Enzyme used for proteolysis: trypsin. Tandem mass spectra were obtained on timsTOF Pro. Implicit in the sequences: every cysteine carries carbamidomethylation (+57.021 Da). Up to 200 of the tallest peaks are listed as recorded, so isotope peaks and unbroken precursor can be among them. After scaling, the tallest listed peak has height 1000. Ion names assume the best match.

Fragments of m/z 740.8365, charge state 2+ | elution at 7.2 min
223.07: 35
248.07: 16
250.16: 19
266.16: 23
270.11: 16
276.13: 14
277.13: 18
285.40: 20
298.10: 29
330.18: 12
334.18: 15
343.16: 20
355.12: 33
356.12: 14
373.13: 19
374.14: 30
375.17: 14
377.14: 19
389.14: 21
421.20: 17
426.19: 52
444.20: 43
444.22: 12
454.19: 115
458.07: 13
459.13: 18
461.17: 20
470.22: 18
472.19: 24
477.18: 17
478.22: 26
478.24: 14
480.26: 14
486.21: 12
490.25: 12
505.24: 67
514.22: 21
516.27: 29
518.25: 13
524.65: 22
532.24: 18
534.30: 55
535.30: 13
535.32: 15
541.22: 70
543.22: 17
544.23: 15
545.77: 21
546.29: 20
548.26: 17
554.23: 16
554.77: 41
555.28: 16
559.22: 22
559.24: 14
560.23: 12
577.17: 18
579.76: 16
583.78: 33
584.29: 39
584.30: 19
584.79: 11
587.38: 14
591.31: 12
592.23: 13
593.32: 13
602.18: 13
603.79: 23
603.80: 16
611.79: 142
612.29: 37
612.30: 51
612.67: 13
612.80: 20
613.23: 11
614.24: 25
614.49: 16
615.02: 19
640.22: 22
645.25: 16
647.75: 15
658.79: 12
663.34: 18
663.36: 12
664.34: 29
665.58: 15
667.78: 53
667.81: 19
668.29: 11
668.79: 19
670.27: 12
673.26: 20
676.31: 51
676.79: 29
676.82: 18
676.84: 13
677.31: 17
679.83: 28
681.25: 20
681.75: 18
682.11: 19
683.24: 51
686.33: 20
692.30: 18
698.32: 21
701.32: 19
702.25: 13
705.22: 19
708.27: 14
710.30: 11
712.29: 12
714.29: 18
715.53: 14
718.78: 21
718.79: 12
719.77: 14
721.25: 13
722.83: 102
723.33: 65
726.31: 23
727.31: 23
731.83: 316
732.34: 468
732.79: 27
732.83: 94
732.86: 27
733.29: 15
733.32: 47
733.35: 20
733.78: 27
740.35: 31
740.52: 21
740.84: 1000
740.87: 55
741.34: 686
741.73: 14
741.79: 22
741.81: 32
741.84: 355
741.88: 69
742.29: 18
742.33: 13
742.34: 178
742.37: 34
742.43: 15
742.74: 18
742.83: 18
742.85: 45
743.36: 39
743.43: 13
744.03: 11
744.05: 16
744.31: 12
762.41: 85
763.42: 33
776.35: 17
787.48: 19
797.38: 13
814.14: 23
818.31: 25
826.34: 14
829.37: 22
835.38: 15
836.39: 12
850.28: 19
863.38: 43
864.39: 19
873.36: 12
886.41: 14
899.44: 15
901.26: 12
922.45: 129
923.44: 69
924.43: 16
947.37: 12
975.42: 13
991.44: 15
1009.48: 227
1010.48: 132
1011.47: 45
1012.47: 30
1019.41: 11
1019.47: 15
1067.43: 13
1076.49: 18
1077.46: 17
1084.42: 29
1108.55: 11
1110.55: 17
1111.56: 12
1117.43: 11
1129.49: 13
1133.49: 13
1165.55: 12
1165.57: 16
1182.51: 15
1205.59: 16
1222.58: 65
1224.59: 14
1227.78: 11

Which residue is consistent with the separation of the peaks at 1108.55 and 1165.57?
For a gap of 57.02, the match is glycine (G), with residue mass 57.02.

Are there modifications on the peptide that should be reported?
Nope.

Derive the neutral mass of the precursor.
By the relation M = (m/z − 1.00728) × 2, M is 1479.658 Da.

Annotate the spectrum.
y4: 534.30
y5 +E: 663.36
y6 +V: 762.41
y7 +C: 922.45
y8 +S: 1009.48
y8^2+: 505.24
y9 +V: 1108.55
y9^2+: 554.77
y10 +G: 1165.57
y11 +G: 1222.58
y11^2+: 611.79
y12^2+ +E: 676.31
b4: 373.13
b5 +V: 472.19
b6 +S: 559.22
b8 +CV: 818.31
b9 +E: 947.37
b10 +H: 1084.42
b12^2+ +LH: 667.78
y9-H2O^2+: 545.77
y12-NH3^2+: 667.81
b3-H2O: 298.10
b4-H2O: 355.12
b5-H2O: 454.19
b6-H2O: 541.22
b12-H2O^2+: 658.79
a5: 444.20
prec-H2O^2+: 731.83
prec-NH3^2+: 732.34
prec^2+: 740.84
int. SC: 248.07
int. EGGV: 343.16
int. CVE: 389.14
b6 isotope: 560.23
y11^2+ isotope: 612.30
y11^2+ 2nd isotope: 612.80
prec-NH3^2+ isotope: 732.83
prec^2+ isotope: 741.34
y6 isotope: 763.42
y8 isotope: 1010.48
y8 2nd isotope: 1011.47
y8 3rd isotope: 1012.47

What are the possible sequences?
EEGGVSCVEHLHK (confident, 99%)

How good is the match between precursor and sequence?
Against the calculated m/z of 740.8461, the error is -12.9 ppm.

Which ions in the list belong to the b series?
b4, b5, b6, b8, b9, b10 and b12.

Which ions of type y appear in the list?
y4, y5, y6, y7, y8, y9, y10, y11 and y12.